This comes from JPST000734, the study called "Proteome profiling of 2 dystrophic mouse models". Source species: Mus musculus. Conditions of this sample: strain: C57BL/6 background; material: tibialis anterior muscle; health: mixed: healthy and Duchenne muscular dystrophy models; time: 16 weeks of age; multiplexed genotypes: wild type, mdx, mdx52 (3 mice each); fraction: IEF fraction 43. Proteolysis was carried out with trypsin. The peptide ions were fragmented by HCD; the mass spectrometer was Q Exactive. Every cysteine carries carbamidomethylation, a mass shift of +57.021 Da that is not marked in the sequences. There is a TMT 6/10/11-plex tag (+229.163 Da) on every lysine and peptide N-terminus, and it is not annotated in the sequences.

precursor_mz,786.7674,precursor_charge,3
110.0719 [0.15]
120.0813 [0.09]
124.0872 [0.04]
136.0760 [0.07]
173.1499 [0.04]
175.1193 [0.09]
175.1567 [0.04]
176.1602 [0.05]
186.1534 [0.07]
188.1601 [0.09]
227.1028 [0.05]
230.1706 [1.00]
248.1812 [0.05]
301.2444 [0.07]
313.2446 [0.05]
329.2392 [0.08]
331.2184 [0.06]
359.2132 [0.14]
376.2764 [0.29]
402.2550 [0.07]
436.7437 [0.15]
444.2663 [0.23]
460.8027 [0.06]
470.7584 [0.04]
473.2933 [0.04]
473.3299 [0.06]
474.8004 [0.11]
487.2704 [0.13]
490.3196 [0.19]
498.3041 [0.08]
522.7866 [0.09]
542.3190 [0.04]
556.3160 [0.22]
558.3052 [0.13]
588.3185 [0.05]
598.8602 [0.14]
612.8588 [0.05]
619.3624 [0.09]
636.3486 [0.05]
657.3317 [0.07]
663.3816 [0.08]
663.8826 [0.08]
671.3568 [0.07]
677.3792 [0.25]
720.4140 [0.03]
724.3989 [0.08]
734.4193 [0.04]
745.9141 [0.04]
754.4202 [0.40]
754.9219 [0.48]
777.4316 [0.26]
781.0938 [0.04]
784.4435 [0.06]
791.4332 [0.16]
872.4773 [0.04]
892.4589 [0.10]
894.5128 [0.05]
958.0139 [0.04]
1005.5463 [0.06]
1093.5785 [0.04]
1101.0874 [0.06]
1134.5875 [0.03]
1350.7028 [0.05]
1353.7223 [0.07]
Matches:
* VDKFM[Dioxidation]IELDGTENK - 90%
Calculated monoisotopic mass: 2357.2757 Da
Cleavages seen: 12 of 13
Source protein: Beta-enolase (Eno3, P21550)
Position in protein: 90-103
Organism: Mus musculus
Measured neutral mass: 2357.280 Da
Peaks accounted for:
120.08 imm F
230.17 cleaved tag
301.24 a1
329.24 b1
376.28 y1
444.27 b2
473.29 y2-NH3
474.80 b4 2+
490.32 y2
556.32 b5 2+
612.86 b6 2+
619.36 y3
677.38 b7 2+
720.41 y4
777.43 y5
781.09 precursor-NH3 3+
791.43 b9 2+
892.46 y6
958.01 y12 2+
1005.55 y7
1134.59 y8